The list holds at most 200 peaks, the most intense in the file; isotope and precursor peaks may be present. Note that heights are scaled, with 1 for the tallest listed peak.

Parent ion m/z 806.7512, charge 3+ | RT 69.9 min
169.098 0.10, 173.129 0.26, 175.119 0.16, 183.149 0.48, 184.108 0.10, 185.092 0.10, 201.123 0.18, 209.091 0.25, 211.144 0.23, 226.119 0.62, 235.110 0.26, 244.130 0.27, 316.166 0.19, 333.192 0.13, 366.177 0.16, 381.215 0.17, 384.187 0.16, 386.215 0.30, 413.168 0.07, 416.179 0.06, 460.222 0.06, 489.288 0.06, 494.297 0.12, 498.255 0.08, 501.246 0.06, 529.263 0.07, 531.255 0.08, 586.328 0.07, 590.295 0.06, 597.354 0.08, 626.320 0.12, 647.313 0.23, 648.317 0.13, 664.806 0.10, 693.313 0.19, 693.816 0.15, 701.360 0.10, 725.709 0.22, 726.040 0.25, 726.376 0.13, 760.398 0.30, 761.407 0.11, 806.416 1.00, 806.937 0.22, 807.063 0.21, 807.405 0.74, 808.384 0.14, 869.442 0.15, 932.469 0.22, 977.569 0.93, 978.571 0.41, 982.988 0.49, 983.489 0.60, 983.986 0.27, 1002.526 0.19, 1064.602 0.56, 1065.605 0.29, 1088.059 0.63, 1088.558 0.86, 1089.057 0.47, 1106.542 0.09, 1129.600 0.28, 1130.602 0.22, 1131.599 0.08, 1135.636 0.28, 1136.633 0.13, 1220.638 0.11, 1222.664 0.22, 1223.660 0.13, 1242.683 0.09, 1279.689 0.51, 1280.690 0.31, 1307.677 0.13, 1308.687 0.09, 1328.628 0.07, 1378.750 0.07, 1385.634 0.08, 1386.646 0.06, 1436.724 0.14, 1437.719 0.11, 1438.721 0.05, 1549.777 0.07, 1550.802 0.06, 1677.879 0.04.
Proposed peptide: DKPITGEQIESFANKLGEQWK 0.99
Modified residues: none
Molecular formula: C108H168N28O35
Explained intensity: 40%
Measured neutral mass: 2417.232 Da
Identified fragments: b2-H2O = 226.119; b2 = 244.130; y2-NH3 = 316.166; y2 = 333.192; internal TGEQ = 416.179; internal PITGE = 498.255; y4 = 590.295; internal PITGEQ = 626.320; y5 = 647.313; y5 M+1 = 648.317; y19+++ = 725.709; y19+++ M+1 = 726.040; y19+++ M+2 = 726.376; y6 = 760.398; y6 M+1 = 761.407; b8 = 869.442; y16++ = 932.469; y17++ = 982.988; y17++ M+1 = 983.489; y17++ M+2 = 983.986; y8 = 1002.526; y19++ = 1088.059; y19++ M+1 = 1088.558; y19++ M+2 = 1089.057; y10 = 1220.638; y11 = 1307.677; y11 M+1 = 1308.687; b12-NH3 = 1328.628; y12 = 1436.724; y12 M+1 = 1437.719; y12 M+2 = 1438.721; y13 = 1549.777; y14 = 1677.879

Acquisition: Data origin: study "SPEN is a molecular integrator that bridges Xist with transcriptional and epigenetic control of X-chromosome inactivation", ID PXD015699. Sample species: Mus musculus. Recorded for this sample: material: nuclear extract; extract: GFP-trap immunoprecipitate. Proteolytic enzyme: trypsin. The instrument in this experiment was Q Exactive HF-X; ions were fragmented by HCD.